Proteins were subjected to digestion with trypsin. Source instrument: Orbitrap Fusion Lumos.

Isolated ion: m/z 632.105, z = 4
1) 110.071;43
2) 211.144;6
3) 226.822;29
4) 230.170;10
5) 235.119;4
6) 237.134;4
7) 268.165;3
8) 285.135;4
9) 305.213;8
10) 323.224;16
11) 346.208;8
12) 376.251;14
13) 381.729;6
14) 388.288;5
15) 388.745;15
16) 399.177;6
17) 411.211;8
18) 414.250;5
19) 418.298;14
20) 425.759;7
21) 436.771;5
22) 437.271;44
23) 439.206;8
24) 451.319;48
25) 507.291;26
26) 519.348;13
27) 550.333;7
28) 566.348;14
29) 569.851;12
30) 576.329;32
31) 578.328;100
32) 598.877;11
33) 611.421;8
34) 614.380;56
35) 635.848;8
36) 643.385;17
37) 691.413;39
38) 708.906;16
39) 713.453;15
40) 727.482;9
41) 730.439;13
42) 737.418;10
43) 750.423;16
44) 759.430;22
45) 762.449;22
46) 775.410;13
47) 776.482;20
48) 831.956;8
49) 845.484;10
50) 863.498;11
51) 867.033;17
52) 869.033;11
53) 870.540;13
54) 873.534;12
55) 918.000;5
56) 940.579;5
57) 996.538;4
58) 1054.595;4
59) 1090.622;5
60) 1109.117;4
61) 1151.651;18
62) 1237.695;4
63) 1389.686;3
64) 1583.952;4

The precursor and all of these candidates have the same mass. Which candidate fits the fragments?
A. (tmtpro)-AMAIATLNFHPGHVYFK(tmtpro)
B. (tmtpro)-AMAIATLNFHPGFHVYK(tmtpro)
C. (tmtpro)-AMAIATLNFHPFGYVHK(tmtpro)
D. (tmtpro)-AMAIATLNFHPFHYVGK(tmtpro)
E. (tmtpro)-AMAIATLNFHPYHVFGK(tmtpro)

(tmtpro)-AMAIATLNFHPGFHVYK(tmtpro), listed as B. Number of matched b and y ions: 15 for A, 18 for B, 16 for C, 15 for D and 15 for E.

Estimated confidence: 0.99
Fragment ions: 578.328: b3, 614.380: y2, 451.319: y1, 110.071: Imm-H, 691.413: b4, 576.329: y7^2+, 507.291: b2, 762.449: b5, 1151.651: y7, 713.453: y3, 376.251: b1, 775.410: y10^2+, 863.498: b6, 845.484: b6-H2O, 305.213: cleaved tag, 831.956: y11^2+, 439.206: internal-FHPG, 425.759: y4^2+, 550.333: a3, 399.177: internal-NFH, 1090.622: b8, 918.000: y13^2+, 1054.595: y6, 237.134: internal-HV, 1237.695: b9, 235.119: internal-HP, 285.135: internal-FH